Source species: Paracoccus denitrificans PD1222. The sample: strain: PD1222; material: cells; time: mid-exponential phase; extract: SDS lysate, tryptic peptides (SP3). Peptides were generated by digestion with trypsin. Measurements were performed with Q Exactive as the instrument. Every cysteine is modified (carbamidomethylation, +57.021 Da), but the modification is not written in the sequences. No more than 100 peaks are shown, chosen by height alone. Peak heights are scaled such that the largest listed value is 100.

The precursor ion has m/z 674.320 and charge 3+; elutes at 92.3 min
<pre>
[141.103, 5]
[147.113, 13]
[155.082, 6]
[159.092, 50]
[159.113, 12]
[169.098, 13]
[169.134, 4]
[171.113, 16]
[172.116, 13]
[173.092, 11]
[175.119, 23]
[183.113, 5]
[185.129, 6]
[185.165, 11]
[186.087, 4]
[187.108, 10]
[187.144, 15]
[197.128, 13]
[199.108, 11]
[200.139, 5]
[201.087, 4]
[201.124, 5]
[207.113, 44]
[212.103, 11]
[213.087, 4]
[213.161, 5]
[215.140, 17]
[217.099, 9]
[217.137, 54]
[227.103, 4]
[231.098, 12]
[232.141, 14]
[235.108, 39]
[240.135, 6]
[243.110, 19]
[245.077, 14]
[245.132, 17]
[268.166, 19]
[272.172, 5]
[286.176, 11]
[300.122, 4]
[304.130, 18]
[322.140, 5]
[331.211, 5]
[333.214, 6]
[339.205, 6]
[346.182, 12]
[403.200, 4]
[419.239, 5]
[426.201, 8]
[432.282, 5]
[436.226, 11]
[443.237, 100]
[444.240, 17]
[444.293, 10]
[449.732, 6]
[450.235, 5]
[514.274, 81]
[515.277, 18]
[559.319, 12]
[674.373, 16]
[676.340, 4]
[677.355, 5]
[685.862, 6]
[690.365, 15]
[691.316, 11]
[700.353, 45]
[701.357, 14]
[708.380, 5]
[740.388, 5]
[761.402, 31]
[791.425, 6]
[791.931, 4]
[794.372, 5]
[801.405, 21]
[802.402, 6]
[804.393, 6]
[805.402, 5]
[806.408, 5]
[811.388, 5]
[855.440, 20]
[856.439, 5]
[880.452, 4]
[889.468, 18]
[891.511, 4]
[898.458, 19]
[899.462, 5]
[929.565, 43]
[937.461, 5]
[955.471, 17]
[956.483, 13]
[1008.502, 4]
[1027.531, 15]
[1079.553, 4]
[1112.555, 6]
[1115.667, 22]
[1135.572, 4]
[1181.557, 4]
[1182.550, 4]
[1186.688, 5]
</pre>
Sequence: MLTESFLDEGPTWAPNGR
Confidence in the match: 99%
Runners-up: none found
Molecular formula: C89H133N23O29S | Calculated mass: 2019.9360 Da | Bond coverage: 10 of 17 | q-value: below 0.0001 | Protein: Tol-Pal system protein TolB (tolB, A1AZV4) | Location: 398-415 | Residues the ladder does not order: M1-L2, E4-E9, P15-N16
Annotation: 175.119: y1, 232.141: y2, 443.237: y4, 514.274: y5, 700.353: y6, 801.405: y7, 898.458: y8, 449.732: y8^2, 955.471: y9, 245.132: b2, 346.182: b3, 880.452: y8-18, 937.461: y9-18, 691.316: b6-18, 804.393: b7-18, 217.137: a2, 159.092: imm W, 444.240: y4 13C, 450.235: y8^2 13C, 515.277: y5 13C, 701.357: y6 13C, 802.402: y7 13C, 805.402: b7-18 13C, 806.408: b7-18 13C2, 899.462: y8 13C, 956.483: y9 13C